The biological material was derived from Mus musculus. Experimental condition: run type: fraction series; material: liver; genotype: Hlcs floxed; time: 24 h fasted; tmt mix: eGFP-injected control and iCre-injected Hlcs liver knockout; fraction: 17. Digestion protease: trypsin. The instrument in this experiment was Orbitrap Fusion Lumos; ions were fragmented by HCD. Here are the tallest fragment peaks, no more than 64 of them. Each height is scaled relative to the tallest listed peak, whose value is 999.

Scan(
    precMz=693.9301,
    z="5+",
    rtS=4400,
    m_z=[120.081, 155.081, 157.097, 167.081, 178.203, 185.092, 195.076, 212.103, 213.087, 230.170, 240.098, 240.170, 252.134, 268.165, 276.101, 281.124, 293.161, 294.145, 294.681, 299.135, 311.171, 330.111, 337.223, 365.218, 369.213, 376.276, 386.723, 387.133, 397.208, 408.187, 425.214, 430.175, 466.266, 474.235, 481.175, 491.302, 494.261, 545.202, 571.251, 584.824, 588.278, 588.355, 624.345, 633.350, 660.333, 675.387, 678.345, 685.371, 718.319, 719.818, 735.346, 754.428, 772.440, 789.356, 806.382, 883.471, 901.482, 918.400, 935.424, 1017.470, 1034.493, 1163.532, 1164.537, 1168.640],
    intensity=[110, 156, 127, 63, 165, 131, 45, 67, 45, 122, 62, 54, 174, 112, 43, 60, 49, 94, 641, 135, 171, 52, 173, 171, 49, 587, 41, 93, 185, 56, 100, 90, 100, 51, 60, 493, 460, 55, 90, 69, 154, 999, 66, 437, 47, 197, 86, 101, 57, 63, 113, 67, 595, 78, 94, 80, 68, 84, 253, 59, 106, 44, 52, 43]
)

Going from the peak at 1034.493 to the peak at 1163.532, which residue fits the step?
Gap of 129.039 observed, consistent with residue mass 129.043 for glutamate (E).

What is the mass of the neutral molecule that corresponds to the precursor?
With 1.00728 as the proton mass, (m/z − 1.00728) × 5 = 3464.614 Da.

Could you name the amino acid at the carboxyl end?
Lysine (K)

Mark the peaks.
376.276 y1 | 491.302 y2 | 588.355 y3 | 294.681 y3^2+ | 675.387 y4 | 772.440 y5 | 386.723 y5^2+ | 901.482 y6 | 1168.640 y9 | 584.824 y9^2+ | 633.350 y10^2+ | 212.103 b2 | 311.171 b3 | 425.214 b4 | 588.278 b5 | 735.346 b6 | 806.382 b7 | 935.424 b8 | 1034.493 b9 | 1163.532 b10 | 754.428 y5-H2O | 883.471 y6-H2O | 624.345 y10-H2O^2+ | 195.076 b2-NH3 | 293.161 b3-H2O | 294.145 b3-NH3 | 408.187 b4-NH3 | 571.251 b5-NH3 | 718.319 b6-NH3 | 789.356 b7-NH3 | 918.400 b8-NH3 | 1017.470 b9-NH3 | 155.081 PG internal | 157.097 PS-CO internal | 167.081 PS-H2O internal | 185.092 PS internal | 213.087 DP internal | 252.134 PPG internal | 268.165 PGI internal | 276.101 QM[Oxidation] internal | 281.124 PSN-H2O internal | 299.135 PSN internal | 365.218 PPGI internal | 397.208 PGIE internal | 430.175 PSNM internal | 474.235 PVNY internal | 481.175 M[Oxidation]AFD internal | 494.261 PPGIE internal | 120.081 imm(F) | 230.170 cleaved tag | 1164.537 b10 isotope

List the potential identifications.
1) NPVNYFAEVEQM[Oxidation]AFDPSNMPPGIEPSPDK[TMT6plex] (85%)
2) NPVNYFAEVEQMAFDPSNM[Oxidation]PPGIEPSPDK[TMT6plex] (10%)

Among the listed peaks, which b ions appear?
b2, b3, b4, b5, b6, b7, b8, b9 and b10.